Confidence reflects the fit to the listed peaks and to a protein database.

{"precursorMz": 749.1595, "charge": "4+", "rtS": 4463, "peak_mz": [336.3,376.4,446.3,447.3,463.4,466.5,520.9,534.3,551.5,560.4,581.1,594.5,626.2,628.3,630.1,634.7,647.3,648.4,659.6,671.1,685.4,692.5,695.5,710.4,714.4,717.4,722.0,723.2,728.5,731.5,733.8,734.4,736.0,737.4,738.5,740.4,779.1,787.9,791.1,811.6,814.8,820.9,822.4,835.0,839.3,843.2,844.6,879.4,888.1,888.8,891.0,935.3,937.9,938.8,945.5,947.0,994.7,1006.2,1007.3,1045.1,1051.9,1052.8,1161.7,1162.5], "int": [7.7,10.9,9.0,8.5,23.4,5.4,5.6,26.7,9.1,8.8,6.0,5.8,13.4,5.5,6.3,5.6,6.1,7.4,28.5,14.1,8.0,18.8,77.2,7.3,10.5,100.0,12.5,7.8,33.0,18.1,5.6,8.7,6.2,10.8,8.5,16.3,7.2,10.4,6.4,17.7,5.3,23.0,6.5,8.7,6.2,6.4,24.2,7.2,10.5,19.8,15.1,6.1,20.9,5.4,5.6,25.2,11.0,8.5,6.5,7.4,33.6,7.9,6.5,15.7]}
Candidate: [TMT6plex]-NK[TMT6plex]ETLGSEAVSSNVIDYGHASK[TMT6plex]
Confidence: almost certain, 99%
Mods: a TMT 6/10/11-plex tag on the N-terminus, a TMT 6/10/11-plex tag on K2 and a TMT 6/10/11-plex tag on K22
Calculated mass: 2992.6074 Da
Bond coverage: 12 of 21
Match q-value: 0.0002
Source protein: Zinc finger protein 638 (ZNF638, Q14966)
Taxon: Homo sapiens
Neutral mass: 2992.609 Da
Stretches of unproven order: N1-G6, S7-E8, A9-S11, S12-N13
What each peak is: 376.4 [y1]; 463.4 [y2]; 534.3 [y3]; 336.3 [y4^2+]; 728.5 [y5]; 560.4 [y8^2+]; 947.0 [y16^2+]; 551.5 [b6^2+]; 659.6 [b8^2+]; 787.9 [b11^2+]; 888.8 [b13^2+]; 994.7 [b15^2+]; 1051.9 [b16^2+]; 1162.5 [b18^2+]; 820.9 [b19^3+]; 844.6 [b20^3+]; 822.4 [b12-H2O^2+]; 446.3 [y2-NH3 or y6^2+]; 937.9 [b14^2+ or y16-H2O^2+]

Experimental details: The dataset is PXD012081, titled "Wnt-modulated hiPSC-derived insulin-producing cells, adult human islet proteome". Species sampled: Homo sapiens. Cells and islets lysed, FASP digestion, TMT 11-plex labelling, offline basic pH reversed-phase fractionation into 12 fractions; nanoLC (Accucore C18, 2.5 h gradient) on Orbitrap Fusion with multi-notch SPS-MS3 quantification. Sample details: run type: fraction series; material: hiPSC-derived pancreatic endocrine cells and adult pancreatic islets (mixed in TMT pool); extract: basic pH reversed-phase peptide fraction. Enzymatic digestion was performed using trypsin. MS instrument: Orbitrap Fusion | fragmentation: CID. Low-resolution MS/MS; allow 0.5 m/z on fragment masses.